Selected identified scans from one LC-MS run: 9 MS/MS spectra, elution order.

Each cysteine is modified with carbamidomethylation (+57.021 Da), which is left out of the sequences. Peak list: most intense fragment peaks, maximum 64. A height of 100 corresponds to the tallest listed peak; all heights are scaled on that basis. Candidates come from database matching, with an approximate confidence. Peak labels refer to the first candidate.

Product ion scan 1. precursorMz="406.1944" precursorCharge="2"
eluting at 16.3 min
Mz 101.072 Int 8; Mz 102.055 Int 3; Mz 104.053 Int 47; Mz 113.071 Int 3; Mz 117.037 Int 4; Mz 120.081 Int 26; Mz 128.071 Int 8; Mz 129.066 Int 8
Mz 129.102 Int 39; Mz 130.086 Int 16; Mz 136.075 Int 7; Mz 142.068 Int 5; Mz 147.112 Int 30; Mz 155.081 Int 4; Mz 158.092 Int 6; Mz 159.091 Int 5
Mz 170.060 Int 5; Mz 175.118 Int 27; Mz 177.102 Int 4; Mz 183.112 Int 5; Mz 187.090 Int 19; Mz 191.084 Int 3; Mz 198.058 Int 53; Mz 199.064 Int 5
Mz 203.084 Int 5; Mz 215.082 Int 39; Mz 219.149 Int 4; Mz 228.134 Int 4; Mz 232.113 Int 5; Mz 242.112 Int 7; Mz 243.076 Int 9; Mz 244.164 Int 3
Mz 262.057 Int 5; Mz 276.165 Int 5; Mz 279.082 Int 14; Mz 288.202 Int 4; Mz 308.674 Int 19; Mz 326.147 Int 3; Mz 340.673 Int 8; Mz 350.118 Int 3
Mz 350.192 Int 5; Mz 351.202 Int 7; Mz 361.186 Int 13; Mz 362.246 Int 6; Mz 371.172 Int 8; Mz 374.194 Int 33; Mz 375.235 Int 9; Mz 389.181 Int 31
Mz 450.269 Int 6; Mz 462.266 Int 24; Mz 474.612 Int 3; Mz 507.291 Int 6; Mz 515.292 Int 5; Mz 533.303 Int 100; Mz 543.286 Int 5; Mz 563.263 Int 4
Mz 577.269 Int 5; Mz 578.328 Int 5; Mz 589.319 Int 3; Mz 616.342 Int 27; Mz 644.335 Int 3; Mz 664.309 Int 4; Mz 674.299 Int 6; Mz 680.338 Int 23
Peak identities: 175.118 y1, 288.202 y2, 375.235 y3, 462.266 y4, 533.303 y5, 680.338 y6, 340.673 y6++, 279.082 b2, 350.118 b3, 158.092 y1-NH3, 515.292 y5-H2O, 616.342 y6-CH4SO, 308.674 y6-CH4SO++, 215.082 b2-CH4SO, 374.194 p-CH4SO++, 104.053 M immonium
Shortlist:
1) MM[+15.9949]ASSIR | almost certain
Explained intensity: 47% | Bond coverage: 6 of 6 | Protein: Uricase (AXG93_1842s1110, A0A176WE49)

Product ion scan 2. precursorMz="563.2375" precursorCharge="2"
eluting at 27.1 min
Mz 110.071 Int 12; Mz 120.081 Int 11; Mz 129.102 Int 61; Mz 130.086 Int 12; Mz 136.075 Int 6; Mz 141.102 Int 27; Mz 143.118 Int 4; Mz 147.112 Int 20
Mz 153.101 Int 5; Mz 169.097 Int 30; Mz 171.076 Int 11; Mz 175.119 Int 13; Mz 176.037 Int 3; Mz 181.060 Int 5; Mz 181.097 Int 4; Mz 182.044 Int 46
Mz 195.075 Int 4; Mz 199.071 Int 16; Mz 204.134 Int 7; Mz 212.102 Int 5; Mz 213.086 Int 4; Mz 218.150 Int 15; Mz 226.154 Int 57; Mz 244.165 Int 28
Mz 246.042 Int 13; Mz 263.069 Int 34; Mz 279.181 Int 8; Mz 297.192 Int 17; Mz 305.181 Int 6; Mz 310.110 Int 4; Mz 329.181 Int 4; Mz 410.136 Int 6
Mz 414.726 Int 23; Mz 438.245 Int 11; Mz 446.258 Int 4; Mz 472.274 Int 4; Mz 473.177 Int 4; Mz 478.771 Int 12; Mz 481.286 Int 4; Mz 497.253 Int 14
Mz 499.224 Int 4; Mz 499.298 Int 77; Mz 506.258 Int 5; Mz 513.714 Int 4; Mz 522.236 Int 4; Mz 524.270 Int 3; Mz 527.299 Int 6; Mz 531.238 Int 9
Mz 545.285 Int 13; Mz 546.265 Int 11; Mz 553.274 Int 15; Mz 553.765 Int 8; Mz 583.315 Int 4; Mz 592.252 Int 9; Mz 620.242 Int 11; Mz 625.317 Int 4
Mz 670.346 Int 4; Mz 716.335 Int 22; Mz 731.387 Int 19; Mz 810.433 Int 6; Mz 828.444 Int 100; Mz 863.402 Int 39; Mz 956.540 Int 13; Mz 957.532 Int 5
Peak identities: 147.112 y1, 244.165 y2, 438.245 y4, 553.274 y5, 716.335 y6, 863.402 y7, 263.069 b2, 410.136 b3, 129.102 y1-H2O, 130.086 y1-NH3, 226.154 y2-H2O, 199.071 b2-CH4SO, 531.238 p-CH4SO++, 473.177 int(YDGH), 110.071 H immonium, 120.081 F immonium, 136.075 Y immonium
Shortlist:
1) DM[+15.9949]FYDGHPK | almost certain
Explained intensity: 38% | Bond coverage: 6 of 8 | Protein: Selenoprotein O (AXG93_4776s1120, A0A176VSA8)
Further peaks fit a co-eluting peptide: APKPPSEITGK (2+), giving 169.097 b2, 204.134 y2, 297.192 b3, 305.181 y3, 731.387 y7, 828.444 y8, 956.540 y9

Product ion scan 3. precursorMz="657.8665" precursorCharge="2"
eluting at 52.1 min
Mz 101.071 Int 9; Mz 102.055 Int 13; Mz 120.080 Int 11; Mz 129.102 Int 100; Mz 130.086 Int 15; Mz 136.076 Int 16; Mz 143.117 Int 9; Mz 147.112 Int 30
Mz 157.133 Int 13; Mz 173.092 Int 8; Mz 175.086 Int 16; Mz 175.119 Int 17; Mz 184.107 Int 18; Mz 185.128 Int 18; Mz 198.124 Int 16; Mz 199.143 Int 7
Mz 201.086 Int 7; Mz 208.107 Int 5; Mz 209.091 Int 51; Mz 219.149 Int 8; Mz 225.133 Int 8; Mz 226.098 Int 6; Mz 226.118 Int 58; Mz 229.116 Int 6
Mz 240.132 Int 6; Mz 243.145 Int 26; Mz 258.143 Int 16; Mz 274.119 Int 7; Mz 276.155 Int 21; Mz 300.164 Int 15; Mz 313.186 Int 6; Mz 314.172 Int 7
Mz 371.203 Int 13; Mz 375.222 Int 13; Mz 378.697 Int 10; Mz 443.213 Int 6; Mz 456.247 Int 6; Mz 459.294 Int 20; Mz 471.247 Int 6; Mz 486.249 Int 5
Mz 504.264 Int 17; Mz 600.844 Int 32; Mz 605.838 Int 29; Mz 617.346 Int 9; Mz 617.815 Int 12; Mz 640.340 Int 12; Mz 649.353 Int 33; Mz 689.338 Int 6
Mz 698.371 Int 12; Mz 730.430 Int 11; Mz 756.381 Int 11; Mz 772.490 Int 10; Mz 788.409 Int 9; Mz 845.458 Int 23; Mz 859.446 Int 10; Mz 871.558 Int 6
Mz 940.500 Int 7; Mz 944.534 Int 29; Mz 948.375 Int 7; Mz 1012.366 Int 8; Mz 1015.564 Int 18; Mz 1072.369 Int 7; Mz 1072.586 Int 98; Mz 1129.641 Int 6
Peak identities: 147.112 y1, 276.155 y2, 375.222 y3, 504.264 y4, 617.346 y5, 730.430 y6, 845.458 y7, 944.534 y8, 1015.564 y9, 1072.586 y10, 600.844 y11++, 243.145 b2, 300.164 b3, 371.203 b4, 940.500 b9, 129.102 y1-H2O, 130.086 y1-NH3, 258.143 y2-H2O, 486.249 y4-H2O, 225.133 b2-H2O, 226.118 b2-NH3, 649.353 p-NH3++, 229.116 int(DL), 471.247 int(DLIE), 102.055 E immonium
Shortlist:
1) NKGAVDLIEVEK | almost certain
Explained intensity: 58% | Bond coverage: 11 of 11 | Protein: ACT domain-containing protein (AXG93_3491s1010, A0A176VPN1)

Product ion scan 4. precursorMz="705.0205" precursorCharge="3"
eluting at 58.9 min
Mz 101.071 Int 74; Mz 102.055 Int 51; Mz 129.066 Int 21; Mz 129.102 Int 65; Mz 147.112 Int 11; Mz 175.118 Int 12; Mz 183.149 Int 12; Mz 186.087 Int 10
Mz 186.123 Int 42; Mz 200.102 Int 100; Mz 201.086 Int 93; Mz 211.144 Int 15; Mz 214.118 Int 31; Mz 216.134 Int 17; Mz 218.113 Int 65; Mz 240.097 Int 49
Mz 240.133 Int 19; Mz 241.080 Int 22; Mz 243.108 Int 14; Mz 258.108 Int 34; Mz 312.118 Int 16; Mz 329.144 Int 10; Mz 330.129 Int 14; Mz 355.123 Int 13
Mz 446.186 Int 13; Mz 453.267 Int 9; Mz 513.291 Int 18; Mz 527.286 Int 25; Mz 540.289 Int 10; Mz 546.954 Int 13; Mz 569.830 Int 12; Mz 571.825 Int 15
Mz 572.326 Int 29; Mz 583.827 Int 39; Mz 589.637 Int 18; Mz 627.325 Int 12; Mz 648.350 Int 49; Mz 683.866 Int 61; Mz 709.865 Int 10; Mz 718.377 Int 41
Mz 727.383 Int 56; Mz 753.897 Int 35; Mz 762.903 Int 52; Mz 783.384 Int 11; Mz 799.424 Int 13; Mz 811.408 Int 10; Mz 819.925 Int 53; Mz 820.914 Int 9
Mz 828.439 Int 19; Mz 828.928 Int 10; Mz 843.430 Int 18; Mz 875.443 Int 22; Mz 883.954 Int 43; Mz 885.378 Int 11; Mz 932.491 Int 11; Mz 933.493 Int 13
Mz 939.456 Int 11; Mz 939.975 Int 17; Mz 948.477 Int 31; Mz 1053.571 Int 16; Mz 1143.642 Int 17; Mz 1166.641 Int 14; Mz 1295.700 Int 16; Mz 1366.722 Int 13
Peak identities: 218.113 y2, 216.134 b2, 446.186 b4, 843.430 b7, 1053.571 b9, 527.286 b9++, 1166.641 b10, 583.827 b10++, 1295.700 b11, 648.350 b11++, 1366.722 b12, 683.866 b12++, 727.383 b13++, 762.903 b14++, 819.925 b15++, 883.954 b16++, 948.477 b17++, 200.102 y2-H2O, 201.086 y2-NH3, 329.144 y3-H2O, 330.129 y3-NH3, 718.377 b13-H2O++, 753.897 b14-H2O++, 811.408 b15-NH3++, 875.443 b16-NH3++, 183.149 int(PL-CO), 186.087 int(AN), 211.144 int(PL), 240.097 int(QE-H2O), 243.108 int(NQ), 258.108 int(QE), 453.267 int(PLLE), 101.071 Q immonium, 102.055 E immonium
Shortlist:
1) SKDDLRQPLLEASANQEQA | almost certain
Explained intensity: 69% | Bond coverage: 12 of 18

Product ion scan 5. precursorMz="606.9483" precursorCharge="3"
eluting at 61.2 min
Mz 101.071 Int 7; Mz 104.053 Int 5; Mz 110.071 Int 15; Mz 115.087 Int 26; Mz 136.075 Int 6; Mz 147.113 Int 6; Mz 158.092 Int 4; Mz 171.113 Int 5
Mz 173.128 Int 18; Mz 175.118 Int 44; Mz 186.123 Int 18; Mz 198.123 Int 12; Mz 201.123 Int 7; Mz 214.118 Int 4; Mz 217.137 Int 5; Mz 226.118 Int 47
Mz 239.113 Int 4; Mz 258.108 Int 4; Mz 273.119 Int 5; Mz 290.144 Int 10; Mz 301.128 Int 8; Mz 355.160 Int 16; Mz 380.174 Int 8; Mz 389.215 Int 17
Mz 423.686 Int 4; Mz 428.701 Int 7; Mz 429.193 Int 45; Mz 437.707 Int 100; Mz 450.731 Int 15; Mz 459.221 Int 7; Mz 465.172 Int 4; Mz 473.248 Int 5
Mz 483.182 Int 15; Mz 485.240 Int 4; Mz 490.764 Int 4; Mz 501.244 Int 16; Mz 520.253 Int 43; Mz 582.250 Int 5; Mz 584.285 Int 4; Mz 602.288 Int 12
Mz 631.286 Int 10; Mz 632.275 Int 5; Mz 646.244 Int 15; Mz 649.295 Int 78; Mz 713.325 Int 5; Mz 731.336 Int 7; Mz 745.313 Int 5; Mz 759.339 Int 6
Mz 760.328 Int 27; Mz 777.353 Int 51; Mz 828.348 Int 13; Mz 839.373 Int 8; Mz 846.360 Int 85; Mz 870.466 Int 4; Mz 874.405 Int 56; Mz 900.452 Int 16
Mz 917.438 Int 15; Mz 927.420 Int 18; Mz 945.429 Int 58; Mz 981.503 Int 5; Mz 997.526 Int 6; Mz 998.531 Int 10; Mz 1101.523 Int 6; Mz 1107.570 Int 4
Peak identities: 175.118 y1, 290.144 y2, 389.215 y3, 520.253 y4, 649.295 y5, 777.353 y6, 874.405 y7, 437.707 y7++, 201.123 b2, 501.244 b4, 602.288 b5, 731.336 b6, 846.360 b7, 423.686 b7++, 945.429 b8, 158.092 y1-NH3, 273.119 y2-NH3, 631.286 y5-H2O, 632.275 y5-NH3, 759.339 y6-H2O, 760.328 y6-NH3, 380.174 y6-H2O++, 428.701 y7-H2O++, 429.193 y7-NH3++, 584.285 b5-H2O, 713.325 b6-H2O, 828.348 b7-H2O, 927.420 b8-H2O, 173.128 a2, 473.248 a4, 917.438 a8, 198.123 int(PQ-CO), 226.118 int(PQ), 239.113 int(HT), 258.108 int(QE), 301.128 int(YH), 355.160 int(PQE), 483.182 int(HTED), 101.071 Q immonium, 104.053 M immonium, 110.071 H immonium, 136.075 Y immonium
Shortlist:
1) SLYHTEDVPQEMVDR | almost certain
Explained intensity: 83% | Bond coverage: 12 of 14 | Protein: Eukaryotic translation initiation factor 3 subunit E (AXG93_3960s1480, A0A176VI58)

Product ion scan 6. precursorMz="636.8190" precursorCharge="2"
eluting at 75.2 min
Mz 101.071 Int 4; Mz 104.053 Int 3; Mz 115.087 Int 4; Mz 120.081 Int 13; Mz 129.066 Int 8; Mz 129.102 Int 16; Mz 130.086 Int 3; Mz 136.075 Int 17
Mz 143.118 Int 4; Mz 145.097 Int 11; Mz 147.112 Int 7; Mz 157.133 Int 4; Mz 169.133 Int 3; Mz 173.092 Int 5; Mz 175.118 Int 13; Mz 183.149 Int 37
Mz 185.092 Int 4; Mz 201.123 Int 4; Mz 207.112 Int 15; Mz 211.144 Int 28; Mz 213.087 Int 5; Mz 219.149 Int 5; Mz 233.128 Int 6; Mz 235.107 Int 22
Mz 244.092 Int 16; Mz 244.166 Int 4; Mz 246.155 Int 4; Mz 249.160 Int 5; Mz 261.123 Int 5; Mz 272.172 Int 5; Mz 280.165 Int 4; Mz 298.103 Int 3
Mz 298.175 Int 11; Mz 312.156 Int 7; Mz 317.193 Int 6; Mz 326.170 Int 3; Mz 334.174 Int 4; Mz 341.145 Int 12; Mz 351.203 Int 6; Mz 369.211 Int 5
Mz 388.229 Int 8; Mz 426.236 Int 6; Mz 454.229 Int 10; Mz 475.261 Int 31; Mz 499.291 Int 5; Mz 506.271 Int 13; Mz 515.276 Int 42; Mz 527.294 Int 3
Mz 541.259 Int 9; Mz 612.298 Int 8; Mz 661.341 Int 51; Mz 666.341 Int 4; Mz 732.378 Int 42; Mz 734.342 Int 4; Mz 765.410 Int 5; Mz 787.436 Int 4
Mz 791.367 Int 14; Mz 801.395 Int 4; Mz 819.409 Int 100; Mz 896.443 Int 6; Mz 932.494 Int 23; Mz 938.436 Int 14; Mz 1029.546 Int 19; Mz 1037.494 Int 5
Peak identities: 175.118 y1, 246.155 y2, 317.193 y3, 388.229 y4, 475.261 y5, 661.341 y6, 732.378 y7, 819.409 y8, 932.494 y9, 1029.546 y10, 515.276 y10++, 129.066 b2, 244.092 b3, 341.145 b4, 454.229 b5, 541.259 b6, 612.298 b7, 801.395 y8-H2O, 506.271 y10-H2O++, 938.436 b10-H2O, 101.071 a2, 426.236 a5, 183.149 int(PL-CO), 185.092 int(DP-CO), 201.123 int(LS), 211.144 int(PL), 213.087 int(DP), 280.165 int(PLS-H2O), 298.175 int(PLS), 326.170 int(DPL), 369.211 int(PLSA)
Shortlist:
1) AGDPLSAWSAAAR | almost certain
Explained intensity: 71% | Bond coverage: 11 of 12 | Protein: Uncharacterized protein (AXG93_3040s1270, A0A176VZU1)

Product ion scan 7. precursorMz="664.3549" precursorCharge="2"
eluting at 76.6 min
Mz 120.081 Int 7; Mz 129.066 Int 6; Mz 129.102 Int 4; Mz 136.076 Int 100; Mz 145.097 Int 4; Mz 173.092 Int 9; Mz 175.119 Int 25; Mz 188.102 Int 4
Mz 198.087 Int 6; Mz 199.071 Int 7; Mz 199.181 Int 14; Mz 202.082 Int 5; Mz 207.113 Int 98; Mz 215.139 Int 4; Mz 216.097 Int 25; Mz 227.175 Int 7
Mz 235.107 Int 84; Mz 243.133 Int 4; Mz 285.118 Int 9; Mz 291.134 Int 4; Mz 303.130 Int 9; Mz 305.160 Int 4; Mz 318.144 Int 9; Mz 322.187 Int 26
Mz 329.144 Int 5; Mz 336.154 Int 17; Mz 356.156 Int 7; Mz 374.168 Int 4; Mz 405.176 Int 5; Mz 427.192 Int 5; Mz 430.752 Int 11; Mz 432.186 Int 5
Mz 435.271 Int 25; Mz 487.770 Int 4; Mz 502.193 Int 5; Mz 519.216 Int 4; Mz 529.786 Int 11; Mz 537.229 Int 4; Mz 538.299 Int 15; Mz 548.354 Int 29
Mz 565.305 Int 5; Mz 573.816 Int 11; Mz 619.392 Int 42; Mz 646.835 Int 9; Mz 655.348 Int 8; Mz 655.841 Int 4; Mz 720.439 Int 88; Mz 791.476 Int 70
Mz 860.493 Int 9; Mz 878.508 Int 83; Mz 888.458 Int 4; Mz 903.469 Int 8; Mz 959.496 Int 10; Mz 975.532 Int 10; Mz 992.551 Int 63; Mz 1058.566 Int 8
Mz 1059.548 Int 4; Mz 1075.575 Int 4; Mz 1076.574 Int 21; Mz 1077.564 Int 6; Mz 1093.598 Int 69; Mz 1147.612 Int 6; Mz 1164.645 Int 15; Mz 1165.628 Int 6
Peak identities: 175.119 y1, 322.187 y2, 435.271 y3, 548.354 y4, 619.392 y5, 720.439 y6, 791.476 y7, 878.508 y8, 992.551 y9, 1093.598 y10, 1164.645 y11, 235.107 b2, 336.154 b3, 537.229 b5, 305.160 y2-NH3, 860.493 y8-H2O, 430.752 y8-H2O++, 975.532 y9-NH3, 487.770 y9-H2O++, 1076.574 y10-NH3, 538.299 y10-H2O++, 1147.612 y11-NH3, 573.816 y11-H2O++, 318.144 b3-H2O, 432.186 b4-H2O, 519.216 b5-H2O, 207.113 a2, 655.348 p-H2O++, 655.841 p-NH3++, 145.097 int(AT-CO), 173.092 int(AT), 188.102 int(TN-CO), 198.087 int(TN-H2O), 199.181 int(LI-CO), 202.082 int(NS), 216.097 int(TN), 227.175 int(LI), 285.118 int(TNS-H2O), 303.130 int(TNS), 374.168 int(ATNS), 120.081 F immonium, 136.076 Y immonium
Shortlist:
1) YATNSATALIFR | almost certain
Explained intensity: 89% | Bond coverage: 11 of 11 | Protein: Aspartyl aminopeptidase (AXG93_1712s1670, A0A176VZ18)

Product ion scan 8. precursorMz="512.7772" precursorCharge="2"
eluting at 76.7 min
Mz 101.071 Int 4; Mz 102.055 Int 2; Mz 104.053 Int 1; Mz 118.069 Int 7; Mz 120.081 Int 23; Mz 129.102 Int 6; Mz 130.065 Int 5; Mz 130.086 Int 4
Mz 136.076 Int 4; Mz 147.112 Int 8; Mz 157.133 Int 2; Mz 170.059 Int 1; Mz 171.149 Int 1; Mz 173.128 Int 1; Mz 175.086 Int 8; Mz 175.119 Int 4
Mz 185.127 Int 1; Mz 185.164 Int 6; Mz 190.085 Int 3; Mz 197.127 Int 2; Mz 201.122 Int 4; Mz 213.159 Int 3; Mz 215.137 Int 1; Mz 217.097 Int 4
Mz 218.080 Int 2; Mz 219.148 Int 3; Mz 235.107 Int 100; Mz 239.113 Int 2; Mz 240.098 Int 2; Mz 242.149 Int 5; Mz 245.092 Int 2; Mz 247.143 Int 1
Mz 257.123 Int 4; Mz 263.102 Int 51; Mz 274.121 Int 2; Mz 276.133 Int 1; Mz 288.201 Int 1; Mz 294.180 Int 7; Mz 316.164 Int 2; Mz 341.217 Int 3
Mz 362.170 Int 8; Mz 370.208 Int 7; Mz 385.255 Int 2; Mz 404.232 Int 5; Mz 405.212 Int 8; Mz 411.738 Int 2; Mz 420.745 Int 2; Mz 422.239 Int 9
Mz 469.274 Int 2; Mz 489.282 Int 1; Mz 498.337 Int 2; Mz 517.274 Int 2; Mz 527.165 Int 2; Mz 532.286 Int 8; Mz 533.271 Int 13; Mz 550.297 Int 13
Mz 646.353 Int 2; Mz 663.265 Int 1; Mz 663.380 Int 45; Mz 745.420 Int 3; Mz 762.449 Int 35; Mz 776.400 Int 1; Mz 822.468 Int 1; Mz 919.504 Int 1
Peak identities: 147.112 y1, 294.180 y2, 422.239 y3, 550.297 y4, 663.380 y5, 762.449 y6, 263.102 b2, 362.170 b3, 129.102 y1-H2O, 130.086 y1-NH3, 405.212 y3-NH3, 532.286 y4-H2O, 533.271 y4-NH3, 646.353 y5-NH3, 745.420 y6-NH3, 245.092 b2-H2O, 235.107 a2, 185.164 int(VL-CO), 213.159 int(VL), 219.148 int(FV-CO), 242.149 int(LQ), 247.143 int(FV), 257.123 int(QQ), 276.133 int(QF), 341.217 int(VLQ), 370.208 int(LQQ), 469.274 int(VLQQ), 517.274 int(LQQF), 101.071 Q immonium, 120.081 F immonium
Shortlist:
1) DFVLQQFK | almost certain
Explained intensity: 82% | Bond coverage: 6 of 7 | Protein: RNA helicase (AXG93_1200s1790, A0A176WJI7)

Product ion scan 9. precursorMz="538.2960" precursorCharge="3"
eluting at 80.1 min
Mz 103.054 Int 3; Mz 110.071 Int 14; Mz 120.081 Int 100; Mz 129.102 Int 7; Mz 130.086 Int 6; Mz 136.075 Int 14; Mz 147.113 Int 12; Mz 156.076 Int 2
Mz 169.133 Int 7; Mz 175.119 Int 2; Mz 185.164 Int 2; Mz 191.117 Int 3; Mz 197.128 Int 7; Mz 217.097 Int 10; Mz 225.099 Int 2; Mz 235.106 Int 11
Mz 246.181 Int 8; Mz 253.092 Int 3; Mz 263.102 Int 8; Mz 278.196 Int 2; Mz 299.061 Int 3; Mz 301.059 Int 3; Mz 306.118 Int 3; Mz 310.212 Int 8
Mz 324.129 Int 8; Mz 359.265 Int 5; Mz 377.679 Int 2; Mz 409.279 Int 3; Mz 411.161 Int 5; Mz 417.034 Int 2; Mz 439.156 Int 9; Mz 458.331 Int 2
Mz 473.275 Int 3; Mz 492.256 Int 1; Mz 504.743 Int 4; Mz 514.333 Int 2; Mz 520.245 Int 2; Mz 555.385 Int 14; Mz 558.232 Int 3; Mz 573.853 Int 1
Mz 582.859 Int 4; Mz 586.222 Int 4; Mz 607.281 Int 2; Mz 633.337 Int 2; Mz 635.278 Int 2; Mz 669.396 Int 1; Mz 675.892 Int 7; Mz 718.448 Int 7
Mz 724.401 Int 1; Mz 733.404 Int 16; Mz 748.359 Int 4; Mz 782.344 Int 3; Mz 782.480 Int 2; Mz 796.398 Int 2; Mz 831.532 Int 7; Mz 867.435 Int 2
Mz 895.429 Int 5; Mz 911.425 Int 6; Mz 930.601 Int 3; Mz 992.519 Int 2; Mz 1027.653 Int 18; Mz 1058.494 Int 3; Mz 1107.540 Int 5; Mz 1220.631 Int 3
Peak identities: 147.113 y1, 246.181 y2, 359.265 y3, 458.331 y4, 555.385 y5, 278.196 y5++, 718.448 y6, 831.532 y7, 930.601 y8, 1027.653 y9, 514.333 y9++, 582.859 y10++, 675.892 y12++, 733.404 y13++, 263.102 b2, 586.222 b5, 782.344 b7, 895.429 b8, 1058.494 b9, 129.102 y1-H2O, 130.086 y1-NH3, 724.401 y13-H2O++, 235.106 a2, 558.232 a5, 867.435 a8, 169.133 int(PV-CO), 197.128 int(PV), 225.099 int(DH-CO), 253.092 int(DH), 310.212 int(PVI), 324.129 int(ADH), 409.279 int(PVLV), 439.156 int(DADH), 473.275 int(PVIY), 669.396 int(PVIYPV), 110.071 H immonium, 120.081 F immonium, 136.075 Y immonium
Shortlist:
1) FDADHPVIYPVLVK | almost certain
Explained intensity: 81% | Bond coverage: 12 of 13 | Protein: HotDog ACOT-type domain-containing protein (AXG93_2294s1070, A0A176WGX6)

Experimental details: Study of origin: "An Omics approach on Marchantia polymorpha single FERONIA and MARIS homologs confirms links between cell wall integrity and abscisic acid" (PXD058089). Sample origin: Marchantia polymorpha. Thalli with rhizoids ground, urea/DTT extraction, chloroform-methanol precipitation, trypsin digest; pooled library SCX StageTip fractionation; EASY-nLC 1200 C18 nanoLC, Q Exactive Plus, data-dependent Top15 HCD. The sample: run type: fraction series; material: thallus with rhizoids; pooled conditions: Tak-1, Tak-2, Mpfer-1, Mpmri-1; extract: strong cation exchange fractionation; fraction: SCX fraction 7. Enzymatic digestion was performed using trypsin. Acquisition: HCD on Q Exactive Plus.